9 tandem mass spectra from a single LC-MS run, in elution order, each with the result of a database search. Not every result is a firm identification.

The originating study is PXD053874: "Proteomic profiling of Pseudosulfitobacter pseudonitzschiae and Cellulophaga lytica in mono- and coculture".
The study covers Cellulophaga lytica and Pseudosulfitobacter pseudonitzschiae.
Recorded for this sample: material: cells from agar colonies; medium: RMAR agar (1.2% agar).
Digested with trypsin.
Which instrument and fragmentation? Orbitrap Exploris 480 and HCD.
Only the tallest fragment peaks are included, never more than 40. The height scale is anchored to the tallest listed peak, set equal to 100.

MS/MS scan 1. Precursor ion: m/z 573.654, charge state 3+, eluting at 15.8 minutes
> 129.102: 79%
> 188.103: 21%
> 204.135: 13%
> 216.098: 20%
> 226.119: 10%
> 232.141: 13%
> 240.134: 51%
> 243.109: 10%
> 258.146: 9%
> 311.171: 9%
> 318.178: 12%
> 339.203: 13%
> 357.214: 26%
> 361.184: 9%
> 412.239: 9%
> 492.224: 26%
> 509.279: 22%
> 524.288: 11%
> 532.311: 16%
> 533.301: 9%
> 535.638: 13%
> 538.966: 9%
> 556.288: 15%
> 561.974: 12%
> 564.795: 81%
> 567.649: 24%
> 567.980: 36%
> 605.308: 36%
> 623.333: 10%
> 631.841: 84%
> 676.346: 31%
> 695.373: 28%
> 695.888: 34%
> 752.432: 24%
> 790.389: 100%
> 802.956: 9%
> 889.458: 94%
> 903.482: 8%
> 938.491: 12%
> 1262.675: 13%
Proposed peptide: NTIKPQVDKYTINGK (confident)
Monoisotopic mass: 1717.9363 Da
Annotated peaks:
* 204.14 = y2
* 318.18 = y3
* 532.31 = y5
* 695.37 = y6
* 412.24 = y7^2
* 938.49 = y8
* 1262.68 = y11
* 631.84 = y11^2
* 695.89 = y12^2
* 752.43 = y13^2
* 802.96 = y14^2
* 535.64 = y14^3
* 216.10 = b2
* 129.10 = y1-H2O
* 258.15 = y5-NH3^2
* 623.33 = y11-NH3^2
* 311.17 = b3-H2O
* 188.10 = a2
* 567.65 = prec-H2O^3
* 567.98 = prec-NH3^3
Further peaks fit a co-eluting peptide: EKVNALMEGR (2+, m/z 573.80): y2 232.14, b3 357.21, y3 361.18, y4 492.22, y5 605.31, y6 676.35, y7 790.39, y8 889.46

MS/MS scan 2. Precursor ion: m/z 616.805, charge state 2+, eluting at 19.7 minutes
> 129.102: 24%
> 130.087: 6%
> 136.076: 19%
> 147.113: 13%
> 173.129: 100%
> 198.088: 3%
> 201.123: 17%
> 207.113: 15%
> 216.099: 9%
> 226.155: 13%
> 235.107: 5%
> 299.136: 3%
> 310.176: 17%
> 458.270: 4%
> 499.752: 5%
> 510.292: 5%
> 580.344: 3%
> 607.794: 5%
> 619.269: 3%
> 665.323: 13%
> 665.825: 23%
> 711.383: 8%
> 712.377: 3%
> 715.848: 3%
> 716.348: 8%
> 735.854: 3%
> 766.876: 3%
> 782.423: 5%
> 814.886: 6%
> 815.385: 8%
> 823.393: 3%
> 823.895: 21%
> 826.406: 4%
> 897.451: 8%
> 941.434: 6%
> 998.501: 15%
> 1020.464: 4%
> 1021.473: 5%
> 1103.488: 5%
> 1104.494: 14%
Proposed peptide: AYTDAMFASKK (confident)
Monoisotopic mass: 1231.5907 Da
Annotated peaks:
* 147.11 = y1
* 580.34 = y5
* 711.38 = y6
* 782.42 = y7
* 897.45 = y8
* 998.50 = y9
* 499.75 = y9^2
* 235.11 = b2
* 129.10 = y1-H2O
* 130.09 = y1-NH3
* 207.11 = a2
* 607.79 = prec-H2O^2
* 136.08 = Y immonium

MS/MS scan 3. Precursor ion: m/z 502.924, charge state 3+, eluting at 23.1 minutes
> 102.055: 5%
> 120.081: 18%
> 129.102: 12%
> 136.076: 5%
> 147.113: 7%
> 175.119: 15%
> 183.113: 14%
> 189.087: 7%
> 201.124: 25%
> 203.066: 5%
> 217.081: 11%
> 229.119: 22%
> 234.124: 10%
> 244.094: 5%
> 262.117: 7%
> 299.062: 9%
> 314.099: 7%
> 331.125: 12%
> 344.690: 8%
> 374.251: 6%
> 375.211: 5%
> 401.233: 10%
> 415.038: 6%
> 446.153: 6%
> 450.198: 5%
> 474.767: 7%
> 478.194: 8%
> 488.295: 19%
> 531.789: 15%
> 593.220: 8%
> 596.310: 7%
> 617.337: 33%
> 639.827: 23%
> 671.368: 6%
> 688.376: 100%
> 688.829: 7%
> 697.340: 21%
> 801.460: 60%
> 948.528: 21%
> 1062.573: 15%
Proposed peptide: LDSENFLAENAKR (confident)
Monoisotopic mass: 1505.7474 Da
Annotated peaks:
* 175.12 = y1
* 374.25 = y3
* 488.30 = y4
* 617.34 = y5
* 688.38 = y6
* 344.69 = y6^2
* 801.46 = y7
* 401.23 = y7^2
* 948.53 = y8
* 474.77 = y8^2
* 1062.57 = y9
* 531.79 = y9^2
* 596.31 = y10^2
* 639.83 = y11^2
* 697.34 = y12^2
* 229.12 = b2
* 688.83 = y12-NH3^2
* 201.12 = a2
* 189.09 = int. SE-CO
* 203.07 = int. DS
* 217.08 = int. SE
* 234.12 = int. NF-CO
* 244.09 = int. EN
* 262.12 = int. NF
* 331.13 = int. SEN
* 446.15 = int. DSEN
* 478.19 = int. SENF
* 102.06 = E immonium
* 120.08 = F immonium

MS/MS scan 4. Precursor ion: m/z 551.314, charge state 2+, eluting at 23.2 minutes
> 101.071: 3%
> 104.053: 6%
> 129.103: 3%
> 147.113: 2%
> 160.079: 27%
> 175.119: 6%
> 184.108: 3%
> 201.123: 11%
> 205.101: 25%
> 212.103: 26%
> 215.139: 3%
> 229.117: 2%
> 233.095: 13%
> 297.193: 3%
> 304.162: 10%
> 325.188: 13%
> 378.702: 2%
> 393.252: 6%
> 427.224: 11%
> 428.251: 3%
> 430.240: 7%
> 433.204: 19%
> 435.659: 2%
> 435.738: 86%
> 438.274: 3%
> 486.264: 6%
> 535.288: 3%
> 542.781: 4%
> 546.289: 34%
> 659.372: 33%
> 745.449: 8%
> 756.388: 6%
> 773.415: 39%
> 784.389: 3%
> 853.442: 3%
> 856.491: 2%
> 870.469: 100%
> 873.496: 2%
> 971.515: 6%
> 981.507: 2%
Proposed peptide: DLQGEVVITK (fairly confident)
Monoisotopic mass: 1100.6077 Da
Annotated peaks:
* 147.11 = y1
* 745.45 = y7
* 873.50 = y8
* 229.12 = b2
* 129.10 = y1-H2O
* 856.49 = y8-NH3
* 428.25 = y8-H2O^2
* 201.12 = a2
* 101.07 = Q immonium

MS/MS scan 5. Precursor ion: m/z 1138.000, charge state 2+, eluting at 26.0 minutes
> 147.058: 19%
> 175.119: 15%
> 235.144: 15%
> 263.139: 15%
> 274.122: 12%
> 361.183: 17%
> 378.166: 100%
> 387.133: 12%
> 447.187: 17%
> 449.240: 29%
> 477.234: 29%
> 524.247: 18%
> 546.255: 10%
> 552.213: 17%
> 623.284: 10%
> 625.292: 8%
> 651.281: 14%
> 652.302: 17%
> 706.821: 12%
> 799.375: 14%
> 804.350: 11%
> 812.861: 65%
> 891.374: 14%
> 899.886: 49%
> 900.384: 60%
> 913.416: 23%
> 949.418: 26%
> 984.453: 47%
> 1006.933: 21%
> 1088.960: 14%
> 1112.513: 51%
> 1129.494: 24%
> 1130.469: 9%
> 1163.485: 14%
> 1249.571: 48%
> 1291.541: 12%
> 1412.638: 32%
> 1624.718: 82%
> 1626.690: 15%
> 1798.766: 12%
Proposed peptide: VYDVC[+71.0371]PDYHQANFQYGER (fairly confident)
Annotated peaks:
* 175.12 = y1
* 361.18 = y3
* 524.25 = y4
* 652.30 = y5
* 799.38 = y6
* 913.42 = y7
* 984.45 = y8
* 1112.51 = y9
* 1249.57 = y10
* 625.29 = y10^2
* 1412.64 = y11
* 706.82 = y11^2
* 1624.72 = y13
* 812.86 = y13^2
* 1798.77 = y14
* 899.89 = y14^2
* 949.42 = y15^2
* 1006.93 = y16^2
* 263.14 = b2
* 378.17 = b3
* 477.23 = b4
* 651.28 = b5
* 1163.49 = b9
* 1291.54 = b10
* 804.35 = y13-NH3^2
* 891.37 = y14-NH3^2
* 235.14 = a2
* 449.24 = a4
* 623.28 = a5
* 1129.49 = prec-NH3^2
* 274.12 = int. VC[+71.0371]
* 387.13 = int. C[+71.0371]PD
* 552.21 = int. YDVC[+71.0371]
* 900.38 = y14^2 13C

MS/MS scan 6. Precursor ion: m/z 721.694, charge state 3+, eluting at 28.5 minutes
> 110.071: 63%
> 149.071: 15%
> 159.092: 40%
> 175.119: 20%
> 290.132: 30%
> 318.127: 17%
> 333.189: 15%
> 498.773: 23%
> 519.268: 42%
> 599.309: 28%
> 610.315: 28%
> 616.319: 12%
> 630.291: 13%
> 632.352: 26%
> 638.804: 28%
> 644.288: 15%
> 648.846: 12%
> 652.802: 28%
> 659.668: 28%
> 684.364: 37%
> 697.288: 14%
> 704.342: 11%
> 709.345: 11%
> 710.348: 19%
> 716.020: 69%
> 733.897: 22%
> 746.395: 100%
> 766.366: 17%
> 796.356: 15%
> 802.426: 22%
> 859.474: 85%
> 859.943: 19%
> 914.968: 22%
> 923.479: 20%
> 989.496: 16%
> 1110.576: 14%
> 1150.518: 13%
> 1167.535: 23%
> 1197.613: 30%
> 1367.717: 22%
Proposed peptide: WMQNHVAVSGGHLNIWASR (confident)
Monoisotopic mass: 2162.0592 Da
Annotated peaks:
* 175.12 = y1
* 333.19 = y3
* 519.27 = y4
* 632.35 = y5
* 746.40 = y6
* 859.47 = y7
* 498.77 = y8^2
* 1110.58 = y10
* 1197.61 = y11
* 599.31 = y11^2
* 648.85 = y12^2
* 1367.72 = y13
* 684.36 = y13^2
* 733.90 = y14^2
* 802.43 = y15^2
* 923.48 = y17^2
* 659.67 = y18^3
* 318.13 = b2
* 697.29 = b5
* 796.36 = b6
* 1167.54 = b11
* 652.80 = b12^2
* 709.35 = b13^2
* 766.37 = b14^2
* 914.97 = y17-NH3^2
* 1150.52 = b11-NH3
* 644.29 = b12-NH3^2
* 290.13 = a2
* 716.02 = prec-NH3^3
* 110.07 = H immonium
* 159.09 = W immonium

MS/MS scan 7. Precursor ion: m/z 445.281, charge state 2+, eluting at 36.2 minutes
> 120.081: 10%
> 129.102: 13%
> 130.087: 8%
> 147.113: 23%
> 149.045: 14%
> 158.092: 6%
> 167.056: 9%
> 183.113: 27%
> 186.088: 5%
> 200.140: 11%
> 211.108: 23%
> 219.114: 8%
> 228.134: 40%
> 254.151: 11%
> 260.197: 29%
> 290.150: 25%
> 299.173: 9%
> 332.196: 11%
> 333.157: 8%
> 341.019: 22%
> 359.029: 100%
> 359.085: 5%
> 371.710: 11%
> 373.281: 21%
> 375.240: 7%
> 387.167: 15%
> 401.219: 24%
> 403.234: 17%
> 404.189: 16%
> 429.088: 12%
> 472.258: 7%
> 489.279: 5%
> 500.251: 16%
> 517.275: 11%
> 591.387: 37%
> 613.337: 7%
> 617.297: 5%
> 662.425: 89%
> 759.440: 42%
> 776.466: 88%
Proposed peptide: LNAFALLK (confident)
Monoisotopic mass: 888.5433 Da
Annotated peaks:
* 147.11 = y1
* 260.20 = y2
* 373.28 = y3
* 591.39 = y5
* 662.43 = y6
* 776.47 = y7
* 228.13 = b2
* 299.17 = b3
* 517.28 = b5
* 129.10 = y1-H2O
* 130.09 = y1-NH3
* 759.44 = y7-NH3
* 211.11 = b2-NH3
* 500.25 = b5-NH3
* 613.34 = b6-NH3
* 200.14 = a2
* 489.28 = a5
* 158.09 = int. NA-CO
* 186.09 = int. NA
* 219.11 = int. AF
* 290.15 = int. AFA
* 332.20 = int. FAL
* 333.16 = int. NAF
* 403.23 = int. AFAL
* 120.08 = F immonium

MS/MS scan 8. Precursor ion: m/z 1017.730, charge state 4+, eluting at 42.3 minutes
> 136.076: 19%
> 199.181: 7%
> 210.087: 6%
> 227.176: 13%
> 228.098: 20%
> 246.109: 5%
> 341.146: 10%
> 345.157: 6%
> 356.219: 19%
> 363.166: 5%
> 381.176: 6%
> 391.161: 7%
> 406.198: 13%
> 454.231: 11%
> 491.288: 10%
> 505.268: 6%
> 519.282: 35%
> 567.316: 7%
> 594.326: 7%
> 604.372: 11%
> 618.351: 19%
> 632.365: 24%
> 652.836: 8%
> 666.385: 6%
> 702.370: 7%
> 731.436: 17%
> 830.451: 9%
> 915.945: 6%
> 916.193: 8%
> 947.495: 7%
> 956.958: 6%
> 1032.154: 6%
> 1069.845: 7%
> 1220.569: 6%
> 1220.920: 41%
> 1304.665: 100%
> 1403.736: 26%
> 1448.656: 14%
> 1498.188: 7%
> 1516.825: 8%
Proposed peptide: GSTYPNEIIVVGGHLDSWDLGDGSHDDGAGVVQSMDVLR (tentative)
Annotated peaks:
* 947.50 = y8
* 1220.57 = y35^3
* 246.11 = b3
* 702.37 = y6-H2O
* 228.10 = b3-H2O
* 391.16 = b4-H2O
* 136.08 = Y immonium
Further peaks fit a co-eluting peptide: LLEYIVPDYVHVLYNGK (2+, m/z 1018.05): b2 227.18, b3 356.22, b4 519.28, y5 594.33, b5 632.37, b6 731.44, y7 830.45, y11 1304.67, y12 1403.74, y13 1516.83

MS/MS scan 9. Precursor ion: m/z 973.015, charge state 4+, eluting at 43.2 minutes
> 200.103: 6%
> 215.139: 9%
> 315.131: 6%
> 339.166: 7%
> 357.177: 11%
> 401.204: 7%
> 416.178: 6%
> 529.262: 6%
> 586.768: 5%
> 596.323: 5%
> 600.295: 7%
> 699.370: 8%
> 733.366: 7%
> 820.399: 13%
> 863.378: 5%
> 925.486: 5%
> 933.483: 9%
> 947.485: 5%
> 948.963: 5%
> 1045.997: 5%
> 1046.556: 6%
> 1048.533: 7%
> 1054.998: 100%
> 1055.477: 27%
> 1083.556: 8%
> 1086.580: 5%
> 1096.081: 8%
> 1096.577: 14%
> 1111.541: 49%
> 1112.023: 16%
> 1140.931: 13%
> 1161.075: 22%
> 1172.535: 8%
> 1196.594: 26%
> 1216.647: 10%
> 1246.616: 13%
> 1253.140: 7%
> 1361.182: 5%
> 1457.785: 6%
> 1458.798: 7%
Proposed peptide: ELNIYSEIHPFNKIPTNLEEYKAVILSGSPMSVR (fairly confident)
Monoisotopic mass: 3888.0132 Da
Annotated peaks:
* 733.37 = y7
* 820.40 = y8
* 933.48 = y9
* 1046.56 = y10
* 1096.08 = y20^2
* 357.18 = b3
* 1196.59 = b10
* 339.17 = b3-H2O
* 215.14 = a2
* 1096.58 = y20^2 13C